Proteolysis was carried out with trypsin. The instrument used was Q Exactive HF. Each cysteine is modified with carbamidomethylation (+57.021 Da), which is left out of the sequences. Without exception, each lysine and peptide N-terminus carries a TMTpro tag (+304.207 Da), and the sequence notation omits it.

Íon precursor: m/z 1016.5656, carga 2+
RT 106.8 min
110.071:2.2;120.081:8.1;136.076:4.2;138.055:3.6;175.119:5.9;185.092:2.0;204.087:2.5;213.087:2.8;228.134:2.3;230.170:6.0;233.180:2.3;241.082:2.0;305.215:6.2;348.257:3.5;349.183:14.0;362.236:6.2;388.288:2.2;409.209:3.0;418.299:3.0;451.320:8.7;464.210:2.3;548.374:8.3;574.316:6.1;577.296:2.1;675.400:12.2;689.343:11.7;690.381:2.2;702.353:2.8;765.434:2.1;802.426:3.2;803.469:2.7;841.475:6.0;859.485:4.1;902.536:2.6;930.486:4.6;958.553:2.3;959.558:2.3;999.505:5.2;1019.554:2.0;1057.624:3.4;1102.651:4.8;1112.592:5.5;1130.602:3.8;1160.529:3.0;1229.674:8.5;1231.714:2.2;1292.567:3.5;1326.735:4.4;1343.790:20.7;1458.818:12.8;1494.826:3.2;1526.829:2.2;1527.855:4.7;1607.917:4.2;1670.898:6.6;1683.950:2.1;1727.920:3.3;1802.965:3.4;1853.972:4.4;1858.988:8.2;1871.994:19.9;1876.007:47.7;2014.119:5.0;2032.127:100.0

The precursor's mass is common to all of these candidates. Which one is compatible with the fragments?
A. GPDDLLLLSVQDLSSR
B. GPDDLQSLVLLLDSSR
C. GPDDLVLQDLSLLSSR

B (GPDDLQSLVLLLDSSR). Tally of matched b and y ions: 11 for A, 19 for B and 10 for C.

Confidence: very strong, 99%
Fragment assignments: 175.119 -> y1 | 305.215 -> cleaved tag | 349.183 -> y3 | 362.236 -> b1 | 464.210 -> y4 | 574.316 -> b3 | 577.296 -> y5 | 689.343 -> b4 | 690.381 -> y6 | 802.426 -> b5 | 803.469 -> y7 | 902.536 -> y8 | 930.486 -> b6 | 999.505 -> b7-18 | 1102.651 -> y10 | 1112.592 -> b8-18 | 1130.602 -> b8 | 1229.674 -> b9 | 1343.790 -> y12 | 1458.818 -> y13 | 1670.898 -> y15 | 1683.950 -> b13 | 2032.127 -> precursor